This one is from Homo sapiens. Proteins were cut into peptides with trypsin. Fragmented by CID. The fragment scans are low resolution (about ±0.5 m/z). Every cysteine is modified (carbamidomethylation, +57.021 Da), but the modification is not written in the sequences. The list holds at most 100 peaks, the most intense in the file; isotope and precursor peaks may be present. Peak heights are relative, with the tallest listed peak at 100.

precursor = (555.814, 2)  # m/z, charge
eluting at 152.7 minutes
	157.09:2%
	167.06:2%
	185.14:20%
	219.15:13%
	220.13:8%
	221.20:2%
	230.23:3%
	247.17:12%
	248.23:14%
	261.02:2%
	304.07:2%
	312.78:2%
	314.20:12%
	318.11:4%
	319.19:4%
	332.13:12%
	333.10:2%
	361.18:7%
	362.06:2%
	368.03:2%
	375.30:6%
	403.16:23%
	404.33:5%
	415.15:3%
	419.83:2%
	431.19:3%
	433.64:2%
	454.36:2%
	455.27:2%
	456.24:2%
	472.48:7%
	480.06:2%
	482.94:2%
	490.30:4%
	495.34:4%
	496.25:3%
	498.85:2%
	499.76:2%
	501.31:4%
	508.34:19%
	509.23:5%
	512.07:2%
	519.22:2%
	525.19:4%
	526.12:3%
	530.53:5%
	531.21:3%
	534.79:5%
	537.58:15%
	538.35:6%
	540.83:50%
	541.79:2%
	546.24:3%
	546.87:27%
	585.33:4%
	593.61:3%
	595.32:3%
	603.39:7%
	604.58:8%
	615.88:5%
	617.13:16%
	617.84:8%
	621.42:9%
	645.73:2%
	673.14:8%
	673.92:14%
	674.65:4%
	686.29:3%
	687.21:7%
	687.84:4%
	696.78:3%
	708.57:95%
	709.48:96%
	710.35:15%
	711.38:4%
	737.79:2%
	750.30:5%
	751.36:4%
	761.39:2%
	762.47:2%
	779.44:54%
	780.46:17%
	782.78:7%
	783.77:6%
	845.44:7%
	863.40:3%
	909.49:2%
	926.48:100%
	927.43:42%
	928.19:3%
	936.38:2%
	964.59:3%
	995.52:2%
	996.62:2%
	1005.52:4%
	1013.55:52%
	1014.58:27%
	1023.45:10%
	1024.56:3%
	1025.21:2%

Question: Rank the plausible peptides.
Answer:
  PSFASIFLTK - very strong

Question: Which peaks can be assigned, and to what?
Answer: 248.23: y2, 361.18: y3, 508.34: y4, 621.42: y5, 708.57: y6, 779.44: y7, 926.48: y8, 1013.55: y9, 185.14: b2, 332.13: b3, 403.16: b4, 750.30: b7, 863.40: b8, 964.59: b9, 230.23: y2-H2O, 995.52: y9-H2O, 167.06: b2-H2O, 314.20: b3-H2O, 585.33: b6-H2O, 845.44: b8-H2O, 157.09: a2, 375.30: a4, 546.87: precursor-H2O^2+, 362.06: y3 isotope, 404.33: b4 isotope, 509.23: y4 isotope, 780.46: y7 isotope, 927.43: y8 isotope, 1014.58: y9 isotope